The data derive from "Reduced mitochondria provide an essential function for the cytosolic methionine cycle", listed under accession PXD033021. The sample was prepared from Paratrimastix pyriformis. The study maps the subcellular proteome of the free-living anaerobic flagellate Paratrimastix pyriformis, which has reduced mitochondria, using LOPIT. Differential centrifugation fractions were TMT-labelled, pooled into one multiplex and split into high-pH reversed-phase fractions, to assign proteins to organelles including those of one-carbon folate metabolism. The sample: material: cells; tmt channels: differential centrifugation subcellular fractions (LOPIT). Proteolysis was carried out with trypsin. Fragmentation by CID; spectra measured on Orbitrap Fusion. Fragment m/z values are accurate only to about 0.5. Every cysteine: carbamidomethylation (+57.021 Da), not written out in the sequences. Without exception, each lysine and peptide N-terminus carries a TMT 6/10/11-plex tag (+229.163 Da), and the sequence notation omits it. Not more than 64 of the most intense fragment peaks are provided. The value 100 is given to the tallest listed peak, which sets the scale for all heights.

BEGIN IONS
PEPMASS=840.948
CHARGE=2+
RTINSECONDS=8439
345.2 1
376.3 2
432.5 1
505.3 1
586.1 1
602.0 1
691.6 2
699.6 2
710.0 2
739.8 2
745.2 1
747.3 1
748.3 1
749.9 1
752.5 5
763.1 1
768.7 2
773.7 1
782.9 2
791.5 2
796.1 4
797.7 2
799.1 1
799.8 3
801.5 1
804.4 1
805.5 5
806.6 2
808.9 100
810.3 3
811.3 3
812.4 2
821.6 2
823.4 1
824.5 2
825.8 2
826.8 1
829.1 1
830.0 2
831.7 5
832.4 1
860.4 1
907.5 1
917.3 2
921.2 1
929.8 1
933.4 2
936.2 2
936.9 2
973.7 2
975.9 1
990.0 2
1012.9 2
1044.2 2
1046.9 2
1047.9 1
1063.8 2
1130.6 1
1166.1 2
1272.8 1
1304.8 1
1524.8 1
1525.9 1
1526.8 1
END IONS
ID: DSM[Oxidation]IECIVSLLR [high]
Calculated monoisotopic mass: 1679.8789 Da | Explained intensity: 0% | Bonds covered: 0 of 11 | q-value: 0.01 | Protein: AP-3 complex subunit beta (PAPYR_3863, A0ABQ8URH9) | Organism: Paratrimastix pyriformis | Measured neutral mass: 1679.881 Da | Residues whose order the peaks leave open: D1-R12
Matched peaks: -